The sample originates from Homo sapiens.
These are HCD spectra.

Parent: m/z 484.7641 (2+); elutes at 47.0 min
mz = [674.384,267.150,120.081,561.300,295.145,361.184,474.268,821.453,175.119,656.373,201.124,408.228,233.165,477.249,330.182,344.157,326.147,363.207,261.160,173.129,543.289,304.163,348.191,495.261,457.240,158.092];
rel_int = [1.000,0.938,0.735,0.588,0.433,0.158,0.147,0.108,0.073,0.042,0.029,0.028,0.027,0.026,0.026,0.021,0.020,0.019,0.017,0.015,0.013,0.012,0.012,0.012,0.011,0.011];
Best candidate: FFLSLGER - 99%
Calculated mass: 967.5127 Da
Precursor error: +1.0 ppm
Explained intensity: 99%
Source protein: Cyclin-dependent kinase 16 (CDK16, Q00536)
Residues: 445-452
Peaks accounted for: 674.38 (y6), 267.15 (a2), 120.08 (immonium F), 561.30 (y5), 295.15 (b2), 361.18 (y3), 474.27 (y4), 821.45 (y7), 175.12 (y1), 656.37 (y6-H2O), 201.12 (internal LS), 408.23 (b3), 233.17 (internal FL-CO), 477.25 (b4-H2O), 330.18 (internal FLS-H2O), 344.16 (y3-NH3), 261.16 (internal FL), 173.13 (internal LS-CO), 543.29 (y5-H2O), 304.16 (y2), 348.19 (internal FLS), 495.26 (b4), 457.24 (y4-NH3), 158.09 (y1-NH3)